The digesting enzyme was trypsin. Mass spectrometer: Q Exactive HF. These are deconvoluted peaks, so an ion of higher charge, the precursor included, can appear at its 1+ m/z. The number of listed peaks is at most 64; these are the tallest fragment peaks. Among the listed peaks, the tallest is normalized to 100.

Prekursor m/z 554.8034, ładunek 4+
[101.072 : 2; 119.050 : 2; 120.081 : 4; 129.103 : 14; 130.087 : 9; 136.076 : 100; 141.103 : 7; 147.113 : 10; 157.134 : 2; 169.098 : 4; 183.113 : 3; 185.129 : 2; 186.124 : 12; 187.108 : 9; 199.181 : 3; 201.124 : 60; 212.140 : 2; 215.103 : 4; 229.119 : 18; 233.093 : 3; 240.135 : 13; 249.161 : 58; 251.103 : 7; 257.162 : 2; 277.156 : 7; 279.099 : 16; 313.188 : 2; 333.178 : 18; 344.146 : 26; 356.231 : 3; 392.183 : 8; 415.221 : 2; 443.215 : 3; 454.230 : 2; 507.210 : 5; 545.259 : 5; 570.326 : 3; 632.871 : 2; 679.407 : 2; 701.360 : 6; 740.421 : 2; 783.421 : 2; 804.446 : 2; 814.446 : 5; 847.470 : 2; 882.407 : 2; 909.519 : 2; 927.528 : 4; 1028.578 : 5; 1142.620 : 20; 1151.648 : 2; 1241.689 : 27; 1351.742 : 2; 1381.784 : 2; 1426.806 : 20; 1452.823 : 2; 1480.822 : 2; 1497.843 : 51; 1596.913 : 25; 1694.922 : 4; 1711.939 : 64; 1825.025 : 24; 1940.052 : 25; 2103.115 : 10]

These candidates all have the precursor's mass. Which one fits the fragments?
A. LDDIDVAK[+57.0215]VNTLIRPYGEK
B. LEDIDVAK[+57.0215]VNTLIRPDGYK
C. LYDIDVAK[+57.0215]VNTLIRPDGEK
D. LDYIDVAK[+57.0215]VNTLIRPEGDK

Final answer: C, LYDIDVAK[+57.0215]VNTLIRPDGEK. b and y ions matched in the spectrum: 5 for A, 2 for B, 18 for C and 16 for D.

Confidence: fairly high
Annotated peaks:
m/z 136.076: immonium Y
m/z 1711.939: y15
m/z 201.124: int. DI-CO
m/z 249.161: a2
m/z 1497.843: y13
m/z 1241.689: y11
m/z 344.146: int. DID
m/z 1596.913: y14
m/z 1940.052: y17
m/z 1825.025: y16
m/z 1426.806: y12
m/z 1142.620: y10
m/z 333.178: y3
m/z 229.119: int. DI
m/z 279.099: int. YD
m/z 129.103: y1-H2O
m/z 147.113: y1
m/z 2103.115: y18
m/z 187.108: int. DV-CO
m/z 130.087: y1-NH3
m/z 392.183: b3
m/z 251.103: int. YD-CO
m/z 277.156: b2
m/z 701.360: y6
m/z 545.259: y5
m/z 1028.578: y9
m/z 814.446: y7
m/z 507.210: int. YDID
m/z 215.103: int. DV
m/z 1694.922: y15-NH3
m/z 927.528: y8
m/z 443.215: int. DIDV
m/z 356.231: int. VAK[+57.0215]
m/z 909.519: y8-H2O
m/z 257.162: int. AK[+57.0215]
m/z 1480.822: y13-NH3
m/z 740.421: y13-H2O^2
m/z 847.470: y15-H2O^2